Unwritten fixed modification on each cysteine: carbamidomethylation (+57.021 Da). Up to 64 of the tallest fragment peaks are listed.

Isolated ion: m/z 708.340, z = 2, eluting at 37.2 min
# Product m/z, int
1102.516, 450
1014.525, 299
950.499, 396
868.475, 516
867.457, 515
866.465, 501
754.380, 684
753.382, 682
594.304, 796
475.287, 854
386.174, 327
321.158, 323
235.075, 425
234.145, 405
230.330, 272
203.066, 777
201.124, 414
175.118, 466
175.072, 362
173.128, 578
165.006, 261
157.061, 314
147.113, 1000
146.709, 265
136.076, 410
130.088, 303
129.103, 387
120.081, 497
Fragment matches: 129.10: y1-H2O+, 130.09: y1-NH3+, 136.08: imm Y, 147.11: y1+, 175.07: a2+, 203.07: b2+, 234.15: y2+, 475.29: y5+, 753.38: y7+, 866.47: y8+
Rank 1: SDLSM[+15.9949]IYDAGLSK
Reliability: 99%
Modifications: oxidation on M5; Monoisotopic mass: 1414.6650 Da; Cleavages seen: 6 of 12; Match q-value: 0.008; Protein: glucan endo-1,3-beta-D-glucosidase (OLEA9_A035282, A0A8S0Q9V1); Observed mass: 1414.665 Da

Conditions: The sample under study is from Olea europaea subsp. europaea. Sample conditions: strain: cultivar Galega vulgar, embryogenic line; material: conditioned culture medium (secretome). Cleaved with trypsin. Measured on Orbitrap Exploris 240.